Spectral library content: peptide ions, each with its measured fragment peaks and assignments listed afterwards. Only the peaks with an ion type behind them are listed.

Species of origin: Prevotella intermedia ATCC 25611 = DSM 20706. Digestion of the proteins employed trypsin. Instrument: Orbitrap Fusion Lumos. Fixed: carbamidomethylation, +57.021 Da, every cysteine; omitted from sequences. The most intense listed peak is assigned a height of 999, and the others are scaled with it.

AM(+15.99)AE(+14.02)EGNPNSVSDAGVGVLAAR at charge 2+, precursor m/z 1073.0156
155.081 22 b2-64
175.119 81 y1
187.107 29 int. SV
212.103 33 int. NP
213.159 23 int. VL
215.102 68 int. AE(+14.02)
219.079 189 b2
226.118 23 b3-64
246.156 55 y2
273.108 34 int. E(+14.02)E
281.125 18 int. PNS-18
290.117 226 b3
299.135 35 int. PNS
301.114 27 int. EGN
317.193 80 y3
330.130 19 int. E(+14.02)EG
344.145 50 int. AE(+14.02)E
362.138 55 int. M(+15.99)AE(+14.02)
405.180 56 a4
430.277 114 y4
433.176 66 b4
491.183 23 int. M(+15.99)AE(+14.02)E
498.220 22 b5-64
529.346 25 y5
534.224 22 a5
562.217 38 b5
586.367 180 y6
600.259 19 int. PNSVSD
619.239 42 b6
669.284 44 b7-64
685.436 40 y7
706.879 24 y15^2
716.256 47 b7-17
733.282 50 b7
742.457 140 y8
813.494 412 y9
928.521 77 y10
1015.553 391 y11
1114.621 139 y12
1201.653 153 y13
1298.663 23 y14-17
1315.697 80 y14
1394.735 45 y15-18
1395.727 95 y15-17
1412.748 999 y15
1526.790 67 y16
1566.784 22 y17-17
1583.813 229 y17
1695.834 27 y18-17
1712.857 89 y18
1855.903 21 y19
Estimated probability: 90%